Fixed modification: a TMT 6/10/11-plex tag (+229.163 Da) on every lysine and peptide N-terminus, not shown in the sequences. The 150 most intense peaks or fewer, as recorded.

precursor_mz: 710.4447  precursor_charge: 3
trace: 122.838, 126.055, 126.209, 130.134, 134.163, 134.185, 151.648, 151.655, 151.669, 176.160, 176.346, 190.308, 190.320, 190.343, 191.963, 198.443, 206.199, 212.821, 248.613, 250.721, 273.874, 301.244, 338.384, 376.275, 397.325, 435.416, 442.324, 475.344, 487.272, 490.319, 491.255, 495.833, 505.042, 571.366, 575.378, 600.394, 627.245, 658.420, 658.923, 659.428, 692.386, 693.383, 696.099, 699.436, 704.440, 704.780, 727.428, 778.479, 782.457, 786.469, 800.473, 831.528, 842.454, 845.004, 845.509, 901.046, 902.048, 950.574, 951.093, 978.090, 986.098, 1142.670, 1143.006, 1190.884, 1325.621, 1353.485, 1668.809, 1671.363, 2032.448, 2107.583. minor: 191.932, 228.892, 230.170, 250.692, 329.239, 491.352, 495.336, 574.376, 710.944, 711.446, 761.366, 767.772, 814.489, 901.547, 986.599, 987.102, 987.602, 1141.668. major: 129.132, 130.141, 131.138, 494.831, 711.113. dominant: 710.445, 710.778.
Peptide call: VLTGVDLVDGKPTK
Confidence: 99%
Modified residues: only the fixed ones
Mass error: +2.2 ppm
Intensity explained: 64%
Bonds covered: 7 of 13
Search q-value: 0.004
Precursor neutral mass: 2128.312 Da
Specificity: one end was not made by the enzyme
Order not fixed by the main ion series: T3-G4, V5-D6, L7-D9, G10-K11, P12-T13
Interpreted peaks: 129.132 -> tag reporter, 130.134 -> tag reporter, 130.141 -> tag reporter, 131.138 -> tag reporter, 230.170 -> cleaved tag, 301.244 -> a1, 329.239 -> b1, 376.275 -> y1, 442.324 -> b2, 494.831 -> y5 2+, 495.336 -> y5 2+ 13C, 495.833 -> y5 2+ 13C2, 574.376 -> y3, 575.378 -> y3 13C, 600.394 -> b4, 658.420 -> y8 2+, 658.923 -> y8 2+ 13C, 659.428 -> y8 2+ 13C2, 704.440 -> prec-H2O 3+, 704.780 -> prec-H2O 3+ 13C, 710.445 -> prec 3+, 710.778 -> prec 3+ 13C, 711.113 -> prec 3+ 13C2, 711.446 -> prec 3+ 13C3, 778.479 -> b11 2+, 814.489 -> b6, 901.046 -> y13 2+, 1141.668 -> b9, 1142.670 -> b9 13C

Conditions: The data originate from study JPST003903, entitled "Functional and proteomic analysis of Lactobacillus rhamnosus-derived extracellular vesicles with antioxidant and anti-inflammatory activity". In terms of species, the sample is from Lacticaseibacillus rhamnosus. Sample details: strain: BS-Pro-8 (KCTC 15876BP); material: bacterial vesicles (extracellular vesicles and cell-derived vesicles, pooled); method: TMT 6-plex, nano-LC C18, Orbitrap Exploris 480; tmt channels: extracellular vesicles and cell-derived vesicles. Enzyme used for proteolysis: trypsin. Fragmentation: HCD.